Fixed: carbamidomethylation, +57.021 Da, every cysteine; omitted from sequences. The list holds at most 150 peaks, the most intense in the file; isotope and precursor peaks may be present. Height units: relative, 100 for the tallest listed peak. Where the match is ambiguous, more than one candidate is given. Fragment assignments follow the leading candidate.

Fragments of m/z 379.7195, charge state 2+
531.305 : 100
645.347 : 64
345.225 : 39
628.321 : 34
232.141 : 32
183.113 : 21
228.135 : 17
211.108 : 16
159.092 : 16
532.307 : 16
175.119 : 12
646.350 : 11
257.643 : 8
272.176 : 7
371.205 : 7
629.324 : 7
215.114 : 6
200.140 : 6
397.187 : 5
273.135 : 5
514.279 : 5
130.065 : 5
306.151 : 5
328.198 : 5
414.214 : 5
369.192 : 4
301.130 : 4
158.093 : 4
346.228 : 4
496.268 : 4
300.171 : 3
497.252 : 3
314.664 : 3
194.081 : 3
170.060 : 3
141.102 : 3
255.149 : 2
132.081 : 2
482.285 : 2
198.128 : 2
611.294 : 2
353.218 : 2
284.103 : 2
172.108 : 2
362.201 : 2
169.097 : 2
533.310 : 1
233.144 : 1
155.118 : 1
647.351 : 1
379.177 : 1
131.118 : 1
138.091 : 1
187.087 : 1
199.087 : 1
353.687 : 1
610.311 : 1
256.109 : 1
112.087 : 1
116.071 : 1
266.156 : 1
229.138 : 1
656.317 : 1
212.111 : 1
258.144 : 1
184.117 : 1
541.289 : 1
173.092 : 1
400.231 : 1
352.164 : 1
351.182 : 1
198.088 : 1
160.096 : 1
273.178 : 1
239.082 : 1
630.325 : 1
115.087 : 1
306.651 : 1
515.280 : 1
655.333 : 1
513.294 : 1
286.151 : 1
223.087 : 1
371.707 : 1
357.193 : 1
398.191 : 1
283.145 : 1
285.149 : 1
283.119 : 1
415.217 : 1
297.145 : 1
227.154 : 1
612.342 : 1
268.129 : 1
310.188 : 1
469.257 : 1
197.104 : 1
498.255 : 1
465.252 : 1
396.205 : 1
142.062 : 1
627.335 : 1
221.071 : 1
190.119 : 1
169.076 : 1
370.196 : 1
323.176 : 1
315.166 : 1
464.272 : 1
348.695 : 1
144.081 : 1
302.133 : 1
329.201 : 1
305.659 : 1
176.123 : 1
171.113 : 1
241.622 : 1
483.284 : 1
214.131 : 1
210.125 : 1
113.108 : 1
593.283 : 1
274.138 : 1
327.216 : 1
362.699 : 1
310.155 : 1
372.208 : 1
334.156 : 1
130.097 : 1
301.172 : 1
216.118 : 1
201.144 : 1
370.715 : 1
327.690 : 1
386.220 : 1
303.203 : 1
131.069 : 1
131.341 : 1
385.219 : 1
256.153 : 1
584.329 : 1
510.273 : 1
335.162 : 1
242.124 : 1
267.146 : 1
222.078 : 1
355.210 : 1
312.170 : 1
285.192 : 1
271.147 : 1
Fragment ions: 175.119: y1 +R; 232.141: y2 +G; 345.225: y3 +L; 531.305: y4 +W; 266.156: y4++; 645.347: y5 +N; 323.176: y5++; 228.135: b2 +LN; 414.214: b3 +W; 158.093: y1-NH3; 214.131: y2-H2O; 215.114: y2-NH3; 327.216: y3-H2O; 328.198: y3-NH3; 513.294: y4-H2O; 514.279: y4-NH3; 257.643: y4-NH3++; 628.321: y5-NH3; 314.664: y5-NH3++; 210.125: b2-H2O; 211.108: b2-NH3; 396.205: b3-H2O; 397.187: b3-NH3; 510.273: b4-NH3; 200.140: a2; 386.220: a3; 370.715: parent-H2O++; 371.205: parent-NH3++; 171.113: internal-LG; 272.176: internal-WL-CO; 273.135: internal-NW-CO; 300.171: internal-WL; 301.130: internal-NW; 357.193: internal-WLG; 112.087: imm(R-NH3); 159.092: imm(W); 160.096: imm(W) iso1; 176.123: y1 iso1; 201.144: a2 iso1; 212.111: b2-NH3 iso1; 216.118: y2-NH3 iso1; 229.138: b2 iso1; 233.144: y2 iso1; 258.144: y4-NH3++ iso1; 273.178: internal-WL-CO iso1; 274.138: internal-NW-CO iso1; 301.172: internal-WL iso1; 302.133: internal-NW iso1; 315.166: y5-NH3++ iso1; 329.201: y3-NH3 iso1; 346.228: y3 iso1; 371.707: parent-NH3++ iso1; 372.208: parent-NH3++ iso2; 398.191: b3-NH3 iso1; 415.217: b3 iso1; 515.280: y4-NH3 iso1; 532.307: y4 iso1; 533.310: y4 iso2; 629.324: y5-NH3 iso1; 630.325: y5-NH3 iso2; 646.350: y5 iso1; 647.351: y5 iso2
Leading candidate: LNWLGR
Confidence in the match: 99%
Chemical formula: C35H55N11O8
Calculated monoisotopic mass: 757.4235 Da
Backbone bonds with an ion: 5 of 5
Source protein: Ras-related protein Rab-40A-like (RAB40AL, P0C0E4)
Protein positions: 180-185
Protein's organism: Homo sapiens
Stretches of unproven order: none

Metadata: Organism of origin: Homo sapiens. Proteolytic enzyme: trypsin. Fragmented by HCD.